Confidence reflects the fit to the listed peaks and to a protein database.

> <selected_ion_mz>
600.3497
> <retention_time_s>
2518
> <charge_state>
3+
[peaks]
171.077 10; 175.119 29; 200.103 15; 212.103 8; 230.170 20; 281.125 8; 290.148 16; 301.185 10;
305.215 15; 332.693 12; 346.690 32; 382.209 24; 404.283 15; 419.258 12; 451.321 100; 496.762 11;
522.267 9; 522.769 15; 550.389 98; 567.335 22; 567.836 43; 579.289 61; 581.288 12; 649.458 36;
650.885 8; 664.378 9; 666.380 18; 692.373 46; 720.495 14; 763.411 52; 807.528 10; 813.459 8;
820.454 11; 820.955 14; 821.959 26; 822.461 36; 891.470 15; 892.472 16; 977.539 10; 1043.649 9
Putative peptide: (tmtpro)-NC(cam)IAQTSAVVK(tmtpro)
ID confidence: confident, 99%
Also possible: n/a
Modified residues: a TMTpro tag on the N-terminus, carbamidomethylation on C2 and a TMTpro tag on K11
Monoisotopic mass: 1798.0268 Da
Intensity explained: 54%
From protein: Protein MIX23 (Mix23, Q8R3Q6)
Location: 73-83
What each peak is: 451.32 [y1+], 550.39 [y2+], 649.46 [y3+], 720.50 [y4+], 807.53 [y5+], 419.26 [b1+], 579.29 [b2+], 692.37 [b3+], 763.41 [b4+], 891.47 [b5+], 664.38 [a3+], 200.10 [internal AQ], 305.22 [whole tag], 892.47 [b5+ isotope]

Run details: The specimen is from Mus musculus. Sample details: material: heart. Proteins were digested with trypsin. Recorded with HCD fragmentation (instrument: Orbitrap Fusion Lumos).